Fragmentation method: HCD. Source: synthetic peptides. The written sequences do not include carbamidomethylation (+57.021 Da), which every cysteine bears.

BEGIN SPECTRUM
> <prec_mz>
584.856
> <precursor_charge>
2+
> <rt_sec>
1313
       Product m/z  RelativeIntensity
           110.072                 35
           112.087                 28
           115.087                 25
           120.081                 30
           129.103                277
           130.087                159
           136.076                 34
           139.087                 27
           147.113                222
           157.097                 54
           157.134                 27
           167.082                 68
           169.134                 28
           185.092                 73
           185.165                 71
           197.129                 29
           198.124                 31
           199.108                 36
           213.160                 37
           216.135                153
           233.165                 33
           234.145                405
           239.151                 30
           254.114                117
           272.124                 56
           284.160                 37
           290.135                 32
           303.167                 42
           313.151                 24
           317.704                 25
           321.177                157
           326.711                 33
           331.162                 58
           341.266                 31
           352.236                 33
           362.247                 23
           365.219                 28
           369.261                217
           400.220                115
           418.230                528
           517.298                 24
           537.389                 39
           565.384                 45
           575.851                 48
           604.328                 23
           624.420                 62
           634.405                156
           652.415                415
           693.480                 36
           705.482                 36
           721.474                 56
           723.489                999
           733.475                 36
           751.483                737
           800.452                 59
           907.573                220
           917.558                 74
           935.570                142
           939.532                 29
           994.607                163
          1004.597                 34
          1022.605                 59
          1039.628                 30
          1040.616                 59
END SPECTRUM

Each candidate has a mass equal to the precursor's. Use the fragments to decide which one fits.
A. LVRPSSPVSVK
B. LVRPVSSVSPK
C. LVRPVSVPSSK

Choice C (LVRPVSVPSSK). b and y ions with a match: 5 for A, 10 for B and 15 for C.

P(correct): 0.99
Explained peaks:
| m/z | ion |
|---|---|
| 147.113 | y1 |
| 234.145 | y2 |
| 321.177 | y3 |
| 418.230 | y4 |
| 517.298 | y5 |
| 604.328 | y6 |
| 800.452 | y8 |
| 213.160 | b2 |
| 369.261 | b3 |
| 565.384 | b5 |
| 652.415 | b6 |
| 326.711 | b6²⁺ |
| 751.483 | b7 |
| 935.570 | b9 |
| 1022.605 | b10 |
| 129.103 | y1-H2O |
| 130.087 | y1-NH3 |
| 216.135 | y2-H2O |
| 303.167 | y3-H2O |
| 400.220 | y4-H2O |
| 939.532 | y9-NH3 |
| 352.236 | b3-NH3 |
| 634.405 | b6-H2O |
| 317.704 | b6-H2O²⁺ |
| 733.475 | b7-H2O |
| 917.558 | b9-H2O |
| 1004.597 | b10-H2O |
| 185.165 | a2 |
| 341.266 | a3 |
| 537.389 | a5 |
| 624.420 | a6 |
| 723.489 | a7 |
| 907.573 | a9 |
| 994.607 | a10 |
| 575.851 | prec-H2O²⁺ |
| 157.097 | internal PS-CO |
| 167.082 | internal PS-H2O |
| 169.134 | internal PV-CO |
| 185.092 | internal PS |
| 197.129 | internal PV |
| 254.114 | internal PSS-H2O |
| 272.124 | internal PSS |
| 284.160 | internal PVS |
| 112.087 | imm R-NH3 |